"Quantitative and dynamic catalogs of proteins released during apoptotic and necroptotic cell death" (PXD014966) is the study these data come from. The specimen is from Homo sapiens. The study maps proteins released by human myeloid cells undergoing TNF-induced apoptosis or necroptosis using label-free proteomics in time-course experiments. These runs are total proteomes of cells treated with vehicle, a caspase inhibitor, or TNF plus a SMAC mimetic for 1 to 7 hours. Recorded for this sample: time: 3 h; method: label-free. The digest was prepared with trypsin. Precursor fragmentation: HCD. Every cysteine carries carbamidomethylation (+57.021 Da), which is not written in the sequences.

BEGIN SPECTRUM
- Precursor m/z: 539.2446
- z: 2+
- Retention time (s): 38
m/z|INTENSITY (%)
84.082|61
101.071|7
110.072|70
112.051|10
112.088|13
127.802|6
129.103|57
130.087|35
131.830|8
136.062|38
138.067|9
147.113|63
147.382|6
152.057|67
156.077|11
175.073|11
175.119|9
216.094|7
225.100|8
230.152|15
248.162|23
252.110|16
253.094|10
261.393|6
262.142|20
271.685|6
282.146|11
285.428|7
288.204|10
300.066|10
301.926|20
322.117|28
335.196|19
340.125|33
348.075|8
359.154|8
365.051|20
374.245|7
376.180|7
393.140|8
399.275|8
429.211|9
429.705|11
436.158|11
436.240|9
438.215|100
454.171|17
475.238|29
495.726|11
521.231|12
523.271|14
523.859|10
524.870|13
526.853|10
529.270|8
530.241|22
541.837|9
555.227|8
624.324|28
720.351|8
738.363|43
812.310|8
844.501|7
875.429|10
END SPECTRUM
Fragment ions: y1 147.113; y2 248.162; y3 335.196; y4 436.240; y5 523.271; y5(2+) 262.142; y6 624.324; y7 738.363; y8 875.429; y8(2+) 438.215; y9(2+) 495.726; b3 340.125; b4 454.171; b5 555.227; y1-H2O 129.103; y1-NH3 130.087; y2-H2O 230.152; y7-H2O 720.351; y8-H2O(2+) 429.211; y8-NH3(2+) 429.705; b3-H2O 322.117; b4-H2O 436.158; b8-H2O 812.310; a2 175.073; precursor-H2O(2+) 530.241; int. DH-CO 225.100; int. HN 252.110; int. DH 253.094; immonium K-NH3 84.082; immonium H 110.072
Top hit: SDHNTSTSTK
Estimated confidence: confident, 99%
Alternatives: none close
Elemental formula: C41H68N14O20
Calculated monoisotopic mass: 1076.4734 Da
Mass error: +1.1 ppm
Cleavages seen: 9 of 9
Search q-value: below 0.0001
Organism: Homo sapiens
Precursor neutral mass: 1076.475 Da
Order taken from the database: none